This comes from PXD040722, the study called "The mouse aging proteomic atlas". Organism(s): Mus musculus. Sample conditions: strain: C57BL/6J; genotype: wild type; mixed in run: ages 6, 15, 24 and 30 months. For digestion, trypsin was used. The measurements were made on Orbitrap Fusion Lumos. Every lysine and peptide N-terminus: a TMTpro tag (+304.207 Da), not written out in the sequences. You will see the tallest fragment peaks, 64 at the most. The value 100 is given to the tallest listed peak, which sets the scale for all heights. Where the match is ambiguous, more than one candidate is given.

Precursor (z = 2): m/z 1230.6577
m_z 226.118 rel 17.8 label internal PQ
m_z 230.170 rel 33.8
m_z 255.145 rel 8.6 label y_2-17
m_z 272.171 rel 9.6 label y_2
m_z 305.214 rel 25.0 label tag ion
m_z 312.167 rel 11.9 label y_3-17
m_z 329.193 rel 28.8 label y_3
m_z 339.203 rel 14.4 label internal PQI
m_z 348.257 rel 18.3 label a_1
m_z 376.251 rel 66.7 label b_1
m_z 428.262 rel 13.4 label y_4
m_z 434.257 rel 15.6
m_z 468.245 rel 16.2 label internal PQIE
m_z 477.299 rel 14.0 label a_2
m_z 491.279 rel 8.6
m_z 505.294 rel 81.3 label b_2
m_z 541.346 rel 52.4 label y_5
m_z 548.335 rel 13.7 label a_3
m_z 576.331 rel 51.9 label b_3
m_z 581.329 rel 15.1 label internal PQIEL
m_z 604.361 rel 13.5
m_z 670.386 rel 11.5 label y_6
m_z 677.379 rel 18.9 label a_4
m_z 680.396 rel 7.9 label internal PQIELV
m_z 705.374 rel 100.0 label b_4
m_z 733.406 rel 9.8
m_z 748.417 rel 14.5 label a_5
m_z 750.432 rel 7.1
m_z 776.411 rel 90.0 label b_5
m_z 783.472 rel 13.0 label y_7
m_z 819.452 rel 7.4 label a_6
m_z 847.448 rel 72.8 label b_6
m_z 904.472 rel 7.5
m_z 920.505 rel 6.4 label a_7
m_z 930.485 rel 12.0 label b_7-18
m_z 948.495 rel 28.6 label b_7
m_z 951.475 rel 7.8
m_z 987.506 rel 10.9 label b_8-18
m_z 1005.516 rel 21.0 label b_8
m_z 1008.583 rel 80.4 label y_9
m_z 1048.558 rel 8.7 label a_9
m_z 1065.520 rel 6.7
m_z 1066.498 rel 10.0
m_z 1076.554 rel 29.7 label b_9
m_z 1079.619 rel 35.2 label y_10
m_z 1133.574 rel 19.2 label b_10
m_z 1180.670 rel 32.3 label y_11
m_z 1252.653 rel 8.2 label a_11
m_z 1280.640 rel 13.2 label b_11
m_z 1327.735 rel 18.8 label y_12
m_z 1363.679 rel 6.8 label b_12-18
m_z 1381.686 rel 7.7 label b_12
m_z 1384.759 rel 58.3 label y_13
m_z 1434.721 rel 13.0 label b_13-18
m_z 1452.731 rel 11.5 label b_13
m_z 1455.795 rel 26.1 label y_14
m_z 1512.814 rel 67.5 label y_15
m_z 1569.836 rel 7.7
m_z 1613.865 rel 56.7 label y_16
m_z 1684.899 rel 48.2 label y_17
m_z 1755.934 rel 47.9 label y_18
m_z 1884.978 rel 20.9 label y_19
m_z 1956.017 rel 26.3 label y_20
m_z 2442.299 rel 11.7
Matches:
  AEAEAATGAGFTAPQIELVGPR [50%]
  AEAEAATGAGFTAPQLELVGPR [50%]